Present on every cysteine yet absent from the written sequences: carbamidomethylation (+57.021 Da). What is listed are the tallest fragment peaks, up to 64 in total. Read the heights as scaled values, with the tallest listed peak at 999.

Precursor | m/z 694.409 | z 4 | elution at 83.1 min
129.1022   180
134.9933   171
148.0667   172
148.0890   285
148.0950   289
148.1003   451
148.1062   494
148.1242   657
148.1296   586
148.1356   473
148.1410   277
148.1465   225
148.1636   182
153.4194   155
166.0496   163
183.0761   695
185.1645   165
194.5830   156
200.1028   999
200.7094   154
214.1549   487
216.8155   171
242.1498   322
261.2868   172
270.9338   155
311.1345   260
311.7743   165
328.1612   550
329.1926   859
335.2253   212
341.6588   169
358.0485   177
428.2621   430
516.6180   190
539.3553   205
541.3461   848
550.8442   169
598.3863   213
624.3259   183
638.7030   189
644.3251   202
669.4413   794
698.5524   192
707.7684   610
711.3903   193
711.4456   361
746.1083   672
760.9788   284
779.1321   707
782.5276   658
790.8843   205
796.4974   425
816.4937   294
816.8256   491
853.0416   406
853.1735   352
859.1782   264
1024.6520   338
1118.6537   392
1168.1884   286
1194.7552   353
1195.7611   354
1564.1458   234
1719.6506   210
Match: AQQIVDATDKLAVNIGLEILKLVPGR - 0.99
PTMs: none | Matched intensity: 48% | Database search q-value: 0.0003 | From protein: Transaldolase B (talB, P0A871) | Species: Escherichia coli
Marked peaks: 200.1028: b2; 329.1926: y3; 541.3461: y5; 669.4413: y6; 183.0761: b2-NH3; 782.5276: y7; 328.1612: b3; 816.8256: y23+++ M+1; 214.1549: int(QI-CO); 428.2621: y4; 796.4974: y15++; 853.0416: y16++; 711.4456: y13++; 1195.7611: y11 M+1; 1194.7552: y11; 1024.6520: y9; 242.1498: int(QI); 816.4937: y23+++; 760.9788: y14++; 859.1782: y24+++; 311.1345: b3-NH3; 335.2253: y6++

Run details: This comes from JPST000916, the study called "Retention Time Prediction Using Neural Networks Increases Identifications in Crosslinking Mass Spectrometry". Sample species: Escherichia coli. E. coli K-12 lysate SEC-fractionated, crosslinked with DSS, pooled, reduced/alkylated, LysC/trypsin digested, SCX and hSAX fractionated; nano-RP C18 50 cm LC, Q Exactive HF (or Fusion Lumos), top10 stepped-HCD, precursors z=3-6. The sample: material: Fanconi anaemia monoubiquitin ligase complex; extract: SCX fractionation; fraction: SCX 25 to 28. Peptides were produced with trypsin as the protease.